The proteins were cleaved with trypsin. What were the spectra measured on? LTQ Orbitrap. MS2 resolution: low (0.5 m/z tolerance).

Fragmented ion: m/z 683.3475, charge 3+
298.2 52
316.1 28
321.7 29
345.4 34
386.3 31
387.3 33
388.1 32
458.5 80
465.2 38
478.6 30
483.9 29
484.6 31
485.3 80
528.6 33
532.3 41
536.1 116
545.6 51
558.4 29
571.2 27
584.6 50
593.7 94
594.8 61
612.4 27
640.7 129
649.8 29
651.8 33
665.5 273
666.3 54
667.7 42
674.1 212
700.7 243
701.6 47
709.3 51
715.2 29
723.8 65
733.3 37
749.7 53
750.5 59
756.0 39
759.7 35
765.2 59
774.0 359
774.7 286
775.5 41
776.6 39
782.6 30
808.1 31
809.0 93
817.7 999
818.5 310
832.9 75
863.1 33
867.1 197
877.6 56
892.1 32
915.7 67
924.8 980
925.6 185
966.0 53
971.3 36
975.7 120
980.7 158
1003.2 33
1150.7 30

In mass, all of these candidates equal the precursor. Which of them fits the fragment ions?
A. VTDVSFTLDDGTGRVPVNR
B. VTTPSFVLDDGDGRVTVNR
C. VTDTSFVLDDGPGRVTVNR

The answer is A. The b and y ions that match come to 18 for A, 3 for B and 11 for C.

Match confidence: very strong, 99%
Peak assignments: 817.7 y15++; 924.8 y17++; 774.0 y14++; 700.7 y13++; 867.1 y16++; 536.1 y10++; 593.7 y11++; 485.3 y4; 750.5 b7; 298.2 b3-H2O; 782.6 b15++; 316.1 b3